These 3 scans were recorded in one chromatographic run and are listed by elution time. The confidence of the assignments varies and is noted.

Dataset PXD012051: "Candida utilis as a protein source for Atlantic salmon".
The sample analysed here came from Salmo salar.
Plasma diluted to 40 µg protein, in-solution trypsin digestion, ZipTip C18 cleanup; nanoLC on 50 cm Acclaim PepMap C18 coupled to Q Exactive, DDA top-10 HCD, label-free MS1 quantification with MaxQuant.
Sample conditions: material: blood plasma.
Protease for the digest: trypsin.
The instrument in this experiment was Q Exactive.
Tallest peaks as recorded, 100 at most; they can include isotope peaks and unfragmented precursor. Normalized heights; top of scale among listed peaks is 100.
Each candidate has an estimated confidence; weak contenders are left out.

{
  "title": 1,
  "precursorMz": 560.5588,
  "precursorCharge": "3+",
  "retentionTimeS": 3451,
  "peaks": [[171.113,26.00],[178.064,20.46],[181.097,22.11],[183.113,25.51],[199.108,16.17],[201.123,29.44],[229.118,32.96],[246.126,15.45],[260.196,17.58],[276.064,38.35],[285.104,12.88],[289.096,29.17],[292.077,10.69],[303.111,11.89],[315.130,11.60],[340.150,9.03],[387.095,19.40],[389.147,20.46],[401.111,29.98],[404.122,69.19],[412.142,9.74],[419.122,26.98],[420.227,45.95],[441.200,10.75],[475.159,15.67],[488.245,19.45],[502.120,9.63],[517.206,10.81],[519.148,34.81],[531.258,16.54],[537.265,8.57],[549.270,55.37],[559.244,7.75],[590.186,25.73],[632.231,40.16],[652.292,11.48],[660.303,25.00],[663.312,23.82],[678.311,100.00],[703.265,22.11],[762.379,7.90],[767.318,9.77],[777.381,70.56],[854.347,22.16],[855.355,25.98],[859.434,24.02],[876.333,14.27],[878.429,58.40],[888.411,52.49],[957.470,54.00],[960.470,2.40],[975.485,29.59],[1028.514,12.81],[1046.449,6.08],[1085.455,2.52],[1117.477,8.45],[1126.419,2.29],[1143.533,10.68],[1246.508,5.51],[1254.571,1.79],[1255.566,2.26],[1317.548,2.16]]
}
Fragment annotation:
ion	m/z
y4	537.265
y5	652.292
y7	876.333
y9	1046.449
y10	1117.477
y11	1246.508
y12	1317.548
b2	292.077
Shortlist: {"MC[Carbamidomethyl]AAEAAVSDDNFEK with a sodium ion in place of a proton (+21.982 Da); the site is not settled": "40%"}

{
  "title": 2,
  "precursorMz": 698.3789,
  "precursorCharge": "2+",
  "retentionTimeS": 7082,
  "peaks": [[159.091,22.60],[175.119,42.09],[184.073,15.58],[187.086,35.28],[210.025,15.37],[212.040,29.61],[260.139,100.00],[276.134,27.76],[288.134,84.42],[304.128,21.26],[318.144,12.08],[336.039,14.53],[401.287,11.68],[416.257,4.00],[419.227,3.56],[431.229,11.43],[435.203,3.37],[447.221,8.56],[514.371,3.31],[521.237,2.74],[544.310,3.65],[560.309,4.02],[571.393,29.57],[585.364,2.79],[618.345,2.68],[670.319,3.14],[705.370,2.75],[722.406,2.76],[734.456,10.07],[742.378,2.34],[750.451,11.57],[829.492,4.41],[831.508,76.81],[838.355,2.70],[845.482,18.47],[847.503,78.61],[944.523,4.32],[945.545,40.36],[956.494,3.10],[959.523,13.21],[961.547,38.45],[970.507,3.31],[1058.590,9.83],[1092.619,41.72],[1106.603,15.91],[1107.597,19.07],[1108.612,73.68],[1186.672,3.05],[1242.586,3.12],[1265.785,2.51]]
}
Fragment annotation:
ion	m/z
y1	175.119
y3	401.287
y4	514.371
y5	571.393
y6	734.456
y7	847.503
y8	961.547
y9	1108.612
b2	288.134
b3	435.203
y8-NH3	944.523
a2	260.139
internal-P[Oxidation]YGL	447.221
internal-P[Oxidation]YGLI	560.309
imm. W	159.091
Shortlist: {"TWFNP[Oxidation]YGLIIR": "70%"}

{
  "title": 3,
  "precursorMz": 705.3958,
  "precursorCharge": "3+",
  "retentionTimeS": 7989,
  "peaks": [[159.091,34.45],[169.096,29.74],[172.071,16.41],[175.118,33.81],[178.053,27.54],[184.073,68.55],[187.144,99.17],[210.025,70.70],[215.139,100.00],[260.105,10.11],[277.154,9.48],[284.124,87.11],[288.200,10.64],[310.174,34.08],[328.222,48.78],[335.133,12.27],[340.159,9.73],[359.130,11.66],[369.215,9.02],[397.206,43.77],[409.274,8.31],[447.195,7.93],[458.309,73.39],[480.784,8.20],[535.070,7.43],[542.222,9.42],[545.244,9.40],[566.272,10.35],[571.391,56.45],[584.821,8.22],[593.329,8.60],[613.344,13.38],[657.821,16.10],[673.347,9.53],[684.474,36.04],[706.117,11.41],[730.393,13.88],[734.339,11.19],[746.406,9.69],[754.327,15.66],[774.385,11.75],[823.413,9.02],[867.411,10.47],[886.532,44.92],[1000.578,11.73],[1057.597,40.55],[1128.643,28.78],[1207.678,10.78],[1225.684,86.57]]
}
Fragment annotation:
ion	m/z
y1	175.118
y2	288.200
y4	458.309
y5	571.391
y6	684.474
y8	886.532
y9	1000.578
y10	1057.597
y11	1128.643
y12	1225.684
y12 2+	613.344
b2	215.139
b3	328.222
y12-H2O	1207.678
a2	187.144
internal-PA	169.096
internal-GN	172.071
internal-LY	277.154
internal-PGE	284.124
internal-PAGN	340.159
internal-PGEL	397.206
internal-PAGNSD	542.222
Shortlist: {"TLLYPGELPAGNSDLLGLLR via the M+2 peak": "99%"}
Bonds covered: 12 of 19 | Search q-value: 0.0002